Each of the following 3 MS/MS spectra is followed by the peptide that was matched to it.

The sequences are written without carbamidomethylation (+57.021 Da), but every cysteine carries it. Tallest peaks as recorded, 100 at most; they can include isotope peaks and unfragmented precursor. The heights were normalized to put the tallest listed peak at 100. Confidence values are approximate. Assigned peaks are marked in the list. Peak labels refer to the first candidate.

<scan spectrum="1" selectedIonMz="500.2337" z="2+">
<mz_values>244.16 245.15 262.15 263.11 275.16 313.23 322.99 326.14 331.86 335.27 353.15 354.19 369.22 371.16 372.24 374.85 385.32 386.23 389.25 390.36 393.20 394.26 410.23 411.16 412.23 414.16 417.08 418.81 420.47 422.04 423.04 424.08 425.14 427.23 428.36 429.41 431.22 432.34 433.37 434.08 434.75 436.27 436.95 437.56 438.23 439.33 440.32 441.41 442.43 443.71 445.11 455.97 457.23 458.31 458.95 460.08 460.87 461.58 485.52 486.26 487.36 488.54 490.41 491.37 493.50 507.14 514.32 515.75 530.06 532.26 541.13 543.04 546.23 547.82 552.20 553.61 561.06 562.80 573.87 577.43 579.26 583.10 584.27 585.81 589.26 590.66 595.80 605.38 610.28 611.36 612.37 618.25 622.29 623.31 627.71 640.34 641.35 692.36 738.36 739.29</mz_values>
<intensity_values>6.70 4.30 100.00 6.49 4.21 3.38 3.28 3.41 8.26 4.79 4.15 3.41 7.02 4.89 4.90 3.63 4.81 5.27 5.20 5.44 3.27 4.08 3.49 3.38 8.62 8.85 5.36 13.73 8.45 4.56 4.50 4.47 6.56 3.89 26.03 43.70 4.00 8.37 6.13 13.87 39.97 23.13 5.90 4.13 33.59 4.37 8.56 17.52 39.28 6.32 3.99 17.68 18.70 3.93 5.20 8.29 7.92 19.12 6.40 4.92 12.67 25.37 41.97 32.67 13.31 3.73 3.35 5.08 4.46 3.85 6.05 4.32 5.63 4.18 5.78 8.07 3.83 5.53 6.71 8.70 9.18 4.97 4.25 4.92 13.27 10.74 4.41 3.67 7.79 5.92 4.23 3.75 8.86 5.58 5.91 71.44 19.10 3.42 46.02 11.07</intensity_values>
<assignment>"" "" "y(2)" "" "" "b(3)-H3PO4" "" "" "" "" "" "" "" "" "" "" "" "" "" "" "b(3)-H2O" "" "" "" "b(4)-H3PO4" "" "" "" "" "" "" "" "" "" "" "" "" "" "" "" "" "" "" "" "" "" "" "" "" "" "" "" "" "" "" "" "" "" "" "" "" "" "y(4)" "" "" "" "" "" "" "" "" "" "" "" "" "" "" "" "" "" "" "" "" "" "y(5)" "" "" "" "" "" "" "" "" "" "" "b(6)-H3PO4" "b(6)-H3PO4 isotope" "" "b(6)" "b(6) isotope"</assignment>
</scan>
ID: RSS[Phospho]VLDSR
Est. probability: 85%
Lower-ranked matches: RS[Phospho]SVLDSR (10%)
Residues whose order the peaks leave open: R1-S3, L5-D6, S7-R8

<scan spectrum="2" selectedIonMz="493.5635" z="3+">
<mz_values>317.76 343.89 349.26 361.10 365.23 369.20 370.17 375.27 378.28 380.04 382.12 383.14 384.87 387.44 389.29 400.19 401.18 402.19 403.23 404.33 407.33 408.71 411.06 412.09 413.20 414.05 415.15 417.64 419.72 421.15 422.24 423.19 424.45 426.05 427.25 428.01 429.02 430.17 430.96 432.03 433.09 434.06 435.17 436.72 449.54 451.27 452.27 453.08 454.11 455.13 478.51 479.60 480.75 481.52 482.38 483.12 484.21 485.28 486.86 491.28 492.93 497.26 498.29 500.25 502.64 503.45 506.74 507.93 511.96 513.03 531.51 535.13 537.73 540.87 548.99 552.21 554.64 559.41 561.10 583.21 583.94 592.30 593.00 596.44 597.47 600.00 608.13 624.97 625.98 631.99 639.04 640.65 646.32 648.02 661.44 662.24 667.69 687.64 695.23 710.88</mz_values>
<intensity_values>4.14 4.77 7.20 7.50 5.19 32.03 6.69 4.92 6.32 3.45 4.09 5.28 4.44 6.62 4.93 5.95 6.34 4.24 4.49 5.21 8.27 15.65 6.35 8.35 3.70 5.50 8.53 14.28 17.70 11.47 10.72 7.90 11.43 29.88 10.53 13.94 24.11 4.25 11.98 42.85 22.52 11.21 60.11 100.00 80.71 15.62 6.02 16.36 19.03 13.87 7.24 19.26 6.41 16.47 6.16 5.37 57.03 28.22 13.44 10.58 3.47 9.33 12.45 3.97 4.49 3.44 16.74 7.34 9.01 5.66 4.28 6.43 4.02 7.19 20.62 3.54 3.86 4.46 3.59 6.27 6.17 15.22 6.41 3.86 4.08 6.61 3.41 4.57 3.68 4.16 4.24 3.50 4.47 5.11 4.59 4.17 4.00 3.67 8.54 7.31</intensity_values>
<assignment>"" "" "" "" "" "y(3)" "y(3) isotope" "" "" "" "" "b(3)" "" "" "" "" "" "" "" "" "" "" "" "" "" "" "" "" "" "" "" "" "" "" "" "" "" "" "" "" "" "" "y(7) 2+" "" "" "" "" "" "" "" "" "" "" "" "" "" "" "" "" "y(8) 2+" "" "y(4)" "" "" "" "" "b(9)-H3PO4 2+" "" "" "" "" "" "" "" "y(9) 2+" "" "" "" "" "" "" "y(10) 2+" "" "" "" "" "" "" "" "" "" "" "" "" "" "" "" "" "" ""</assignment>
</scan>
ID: S[Phospho]QSDIFSHKPPR
Est. probability: 90%
Lower-ranked matches: SQS[Phospho]DIFSHKPPR (5%)
Residues whose order the peaks leave open: S1-Q2, F6-H8, P10-R12

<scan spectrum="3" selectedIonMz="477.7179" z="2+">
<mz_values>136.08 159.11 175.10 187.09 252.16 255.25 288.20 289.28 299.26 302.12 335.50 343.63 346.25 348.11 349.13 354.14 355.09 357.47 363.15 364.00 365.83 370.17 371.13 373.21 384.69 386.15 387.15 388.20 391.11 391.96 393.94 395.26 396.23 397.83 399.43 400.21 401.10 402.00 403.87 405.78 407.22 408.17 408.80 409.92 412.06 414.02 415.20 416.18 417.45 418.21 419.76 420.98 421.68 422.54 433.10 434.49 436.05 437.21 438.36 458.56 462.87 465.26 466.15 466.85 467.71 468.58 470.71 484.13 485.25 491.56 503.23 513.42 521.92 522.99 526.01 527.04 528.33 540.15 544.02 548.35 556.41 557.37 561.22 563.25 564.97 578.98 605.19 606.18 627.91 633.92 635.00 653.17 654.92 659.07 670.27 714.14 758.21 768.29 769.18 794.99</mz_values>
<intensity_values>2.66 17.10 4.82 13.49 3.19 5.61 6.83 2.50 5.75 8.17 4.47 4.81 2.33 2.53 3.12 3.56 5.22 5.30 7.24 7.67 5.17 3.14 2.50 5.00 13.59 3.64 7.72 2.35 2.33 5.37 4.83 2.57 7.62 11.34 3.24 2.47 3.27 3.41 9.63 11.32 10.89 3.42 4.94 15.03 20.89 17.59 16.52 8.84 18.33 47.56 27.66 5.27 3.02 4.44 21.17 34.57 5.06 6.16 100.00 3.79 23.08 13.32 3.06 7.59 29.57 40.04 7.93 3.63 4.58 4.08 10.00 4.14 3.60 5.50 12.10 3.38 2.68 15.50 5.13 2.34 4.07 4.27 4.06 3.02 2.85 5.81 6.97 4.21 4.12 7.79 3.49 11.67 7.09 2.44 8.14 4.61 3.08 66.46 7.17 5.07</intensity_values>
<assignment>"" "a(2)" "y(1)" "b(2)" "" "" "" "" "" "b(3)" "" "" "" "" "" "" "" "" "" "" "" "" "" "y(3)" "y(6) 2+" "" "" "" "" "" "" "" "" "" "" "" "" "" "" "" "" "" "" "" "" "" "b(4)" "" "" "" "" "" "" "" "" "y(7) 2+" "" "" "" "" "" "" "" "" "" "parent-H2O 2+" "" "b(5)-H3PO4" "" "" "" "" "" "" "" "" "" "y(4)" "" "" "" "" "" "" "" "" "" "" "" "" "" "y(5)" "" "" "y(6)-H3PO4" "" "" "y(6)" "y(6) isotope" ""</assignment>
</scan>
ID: SVDIS[Phospho]PTR
Est. probability: 95%
Residues whose order the peaks leave open: P6-T7

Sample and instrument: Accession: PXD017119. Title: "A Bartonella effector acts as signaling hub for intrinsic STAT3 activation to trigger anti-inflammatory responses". The sample originates from Mus musculus. MS/MS acquired on LTQ Orbitrap Elite. Fragments were measured at unit resolution, so match them within 0.5 m/z.